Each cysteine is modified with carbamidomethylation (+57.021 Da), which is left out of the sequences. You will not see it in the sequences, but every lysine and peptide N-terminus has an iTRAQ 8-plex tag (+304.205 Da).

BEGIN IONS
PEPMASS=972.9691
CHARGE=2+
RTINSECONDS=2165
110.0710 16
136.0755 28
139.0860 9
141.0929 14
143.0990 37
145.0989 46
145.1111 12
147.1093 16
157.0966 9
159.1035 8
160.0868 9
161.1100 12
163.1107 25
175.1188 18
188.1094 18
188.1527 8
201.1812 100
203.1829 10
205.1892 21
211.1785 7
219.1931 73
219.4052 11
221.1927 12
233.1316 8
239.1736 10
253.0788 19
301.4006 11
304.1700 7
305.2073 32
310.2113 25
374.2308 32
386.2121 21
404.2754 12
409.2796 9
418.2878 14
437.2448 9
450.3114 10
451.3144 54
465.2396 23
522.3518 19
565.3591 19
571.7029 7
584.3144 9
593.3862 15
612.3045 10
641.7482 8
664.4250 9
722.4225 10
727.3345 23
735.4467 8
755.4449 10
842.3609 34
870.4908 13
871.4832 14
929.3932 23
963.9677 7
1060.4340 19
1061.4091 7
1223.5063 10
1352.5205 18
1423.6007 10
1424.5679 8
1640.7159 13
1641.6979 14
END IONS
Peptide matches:
- CFDDSMYEAAK | 0.99
Modified residues: only the fixed ones; Molecular formula: C70[13C]14H129N19[15N]2O27S2; Calculated monoisotopic mass: 1943.9219 Da; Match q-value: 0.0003; Order not shown by the fragments: none
Matched peaks: {"y1": 451.3144, "y2": 522.3518, "y3": 593.3862, "y4": 722.4225, "b1": 465.2396, "b2": 612.3045, "b3": 727.3345, "b4": 842.3609, "b5": 929.3932, "b6": 1060.4340, "b7": 1223.5063, "b8": 1352.5205, "a1": 437.2448, "a2": 584.3144, "precursor-H2O++": 963.9677, "imm Y": 136.0755}

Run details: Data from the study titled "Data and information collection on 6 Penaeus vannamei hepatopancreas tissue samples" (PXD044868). Sampled organism(s): Penaeus vannamei. The sample: material: hepatopancreas; treatment: white spot syndrome virus infection; time: 12 h post infection. Proteolysis was carried out with trypsin. The spectra were recorded on Q Exactive HF.